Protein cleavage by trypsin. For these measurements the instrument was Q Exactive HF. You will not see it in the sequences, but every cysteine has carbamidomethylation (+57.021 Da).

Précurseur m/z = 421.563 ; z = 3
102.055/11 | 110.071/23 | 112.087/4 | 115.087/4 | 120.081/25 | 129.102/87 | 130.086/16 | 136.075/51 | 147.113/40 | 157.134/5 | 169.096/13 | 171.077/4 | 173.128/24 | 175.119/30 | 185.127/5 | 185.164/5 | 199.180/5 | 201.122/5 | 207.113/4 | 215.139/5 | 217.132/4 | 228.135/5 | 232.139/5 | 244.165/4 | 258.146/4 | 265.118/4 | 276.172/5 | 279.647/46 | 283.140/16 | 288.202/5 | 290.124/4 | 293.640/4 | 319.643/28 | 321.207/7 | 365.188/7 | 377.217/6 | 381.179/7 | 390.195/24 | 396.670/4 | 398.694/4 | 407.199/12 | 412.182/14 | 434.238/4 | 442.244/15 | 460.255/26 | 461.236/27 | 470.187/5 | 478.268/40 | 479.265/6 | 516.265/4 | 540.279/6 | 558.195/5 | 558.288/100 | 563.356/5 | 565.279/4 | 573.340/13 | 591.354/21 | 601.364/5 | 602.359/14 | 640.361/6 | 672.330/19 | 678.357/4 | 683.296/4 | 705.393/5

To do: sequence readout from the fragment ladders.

The precursor at m/z 421.563, charge 3+, has a neutral mass of 1261.667 Da.

y series read C-terminus first; origin at water plus a proton (19.018):
y1 147.113: +128.095 = K
y3 390.195: +243.082 = maybe D + Q, or E + N, or G + W; order not shown
y4 461.236: +71.041 = A
y5 558.288: +97.052 = P
y6 672.330: +114.042 = N
Taking the last y ion from MH+ leaves 590.34 = a gap of unknown composition

b ladder as read from the N-terminus, with a proton (1.007) as the base:
b2 276.172: +275.165 = maybe F + K; order not shown
b3 377.217: +101.045 = T
b4 478.268: +101.051 = T
b5 591.354: +113.086 = L/I
b6 705.393: +114.039 = N

Reading, N- to C-terminus: {275.165}TTLNPA{243.082}K (unresolved stretches are given as masses). Read L as L or I.

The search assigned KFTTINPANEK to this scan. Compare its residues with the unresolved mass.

KF accounts for the 275.165 gap (calc. 275.163).
NE accounts for the 243.082 gap (calc. 243.086).
Its calculated mass is 1261.667 Da, and the precursor gives 1261.667.

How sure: firm
Matched peaks: y1 +K 147.113; y3 +NE 390.195; y4 +A 461.236; y5 +P 558.288; y5^2 279.647; y6 +N 672.330; b2 +KF 276.172; b3 +T 377.217; b4 +T 478.268; b5 +I 591.354; b6 +N 705.393; y1-H2O 129.102; y1-NH3 130.086; y2-H2O 258.146; y5-H2O 540.279; b4-H2O 460.255; b5-H2O 573.340; a5 563.356; int. PA 169.096; int. TI 215.139; int. IN 228.135; int. NPA 283.140; int. PANE 412.182; imm E 102.055; imm F 120.081